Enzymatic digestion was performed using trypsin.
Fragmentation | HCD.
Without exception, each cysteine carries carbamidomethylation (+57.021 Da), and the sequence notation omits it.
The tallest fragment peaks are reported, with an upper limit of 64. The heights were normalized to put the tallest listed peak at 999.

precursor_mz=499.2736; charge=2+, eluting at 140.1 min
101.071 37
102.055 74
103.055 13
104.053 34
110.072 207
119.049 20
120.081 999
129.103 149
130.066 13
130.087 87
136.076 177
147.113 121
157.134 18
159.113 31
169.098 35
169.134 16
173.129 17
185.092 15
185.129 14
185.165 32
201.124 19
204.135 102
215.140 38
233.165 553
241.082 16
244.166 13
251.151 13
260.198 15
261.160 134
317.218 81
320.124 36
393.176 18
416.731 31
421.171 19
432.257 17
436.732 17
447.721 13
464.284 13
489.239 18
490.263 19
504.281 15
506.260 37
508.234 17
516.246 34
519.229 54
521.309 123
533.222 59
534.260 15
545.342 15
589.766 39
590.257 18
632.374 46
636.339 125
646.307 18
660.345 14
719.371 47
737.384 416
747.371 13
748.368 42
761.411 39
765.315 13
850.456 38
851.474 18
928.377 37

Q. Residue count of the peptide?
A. It contains 9 residues.

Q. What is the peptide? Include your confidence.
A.
* FLTN(deam)GFLGK, 0.99

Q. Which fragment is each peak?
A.
| m/z | ion |
|---|---|
| 147.113 | y1 |
| 204.135 | y2 |
| 317.218 | y3 |
| 464.284 | y4 |
| 521.309 | y5 |
| 636.339 | y6 |
| 737.384 | y7 |
| 850.456 | y8 |
| 261.160 | b2 |
| 534.260 | b5 |
| 129.103 | y1-H2O |
| 130.087 | y1-NH3 |
| 504.281 | y5-NH3 |
| 719.371 | y7-H2O |
| 416.731 | y8-H2O++ |
| 516.246 | b5-H2O |
| 233.165 | a2 |
| 506.260 | a5 |
| 490.263 | precursor-H2O++ |
| 215.140 | int(LT) |
| 320.124 | int(N(deam)GF) |
| 421.171 | int(TN(deam)GF) |
| 120.081 | imm. F |

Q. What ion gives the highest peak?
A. Peak m/z 120.081 -> imm. F: the immonium ion of phenylalanine.

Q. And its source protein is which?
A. Sodium-coupled neutral amino acid transporter 4 (SLC38A4, Q969I6), residues 52 to 60.